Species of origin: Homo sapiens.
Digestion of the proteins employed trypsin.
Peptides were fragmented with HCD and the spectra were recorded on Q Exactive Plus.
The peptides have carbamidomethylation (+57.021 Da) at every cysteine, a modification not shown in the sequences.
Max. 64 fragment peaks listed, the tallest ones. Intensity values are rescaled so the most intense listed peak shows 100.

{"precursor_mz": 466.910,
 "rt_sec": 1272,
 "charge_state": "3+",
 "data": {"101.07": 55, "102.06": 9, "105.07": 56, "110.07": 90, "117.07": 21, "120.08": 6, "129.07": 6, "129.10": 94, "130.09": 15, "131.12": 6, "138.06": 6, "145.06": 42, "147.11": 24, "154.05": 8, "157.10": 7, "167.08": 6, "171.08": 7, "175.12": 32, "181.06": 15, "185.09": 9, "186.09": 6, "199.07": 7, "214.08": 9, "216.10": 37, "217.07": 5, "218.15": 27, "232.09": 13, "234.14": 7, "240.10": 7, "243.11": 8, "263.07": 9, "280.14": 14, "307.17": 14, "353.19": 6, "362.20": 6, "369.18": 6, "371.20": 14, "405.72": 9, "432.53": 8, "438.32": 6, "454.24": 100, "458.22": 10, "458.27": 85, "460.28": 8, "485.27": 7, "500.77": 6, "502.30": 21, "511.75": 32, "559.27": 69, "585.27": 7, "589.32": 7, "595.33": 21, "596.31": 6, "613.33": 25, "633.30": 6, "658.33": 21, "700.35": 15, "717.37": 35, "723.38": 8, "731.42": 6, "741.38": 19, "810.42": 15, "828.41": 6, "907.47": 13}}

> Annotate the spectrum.
101.07 -> imm(Q) | 102.06 -> imm(E) | 110.07 -> imm(H) | 129.10 -> y1-H2O | 130.09 -> y1-NH3 | 147.11 -> y1 | 234.14 -> y2 | 243.11 -> y4-NH3 2+ | 280.14 -> y5 2+ | 307.17 -> b6 2+ | 353.19 -> y3-H2O | 362.20 -> b7-H2O 2+ | 371.20 -> y3 | 485.27 -> b5 | 559.27 -> y5 | 595.33 -> b6-H2O | 596.31 -> b6-NH3 | 613.33 -> b6 | 658.33 -> y6 | 723.38 -> b7-H2O | 741.38 -> b7

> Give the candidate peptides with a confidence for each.
KLEGGQQVGMHSK
Assignment confidence: 0.99
Could also be: n/a

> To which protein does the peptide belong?
Serine/threonine-protein kinase Nek9 (NEK9, Q8TD19), residues 933 to 945.

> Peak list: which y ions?
y1, y2, y3, y5 and y6.

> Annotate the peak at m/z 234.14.
That peak, m/z 234.14, is y2: the last 2 residues (SK), charge 1+.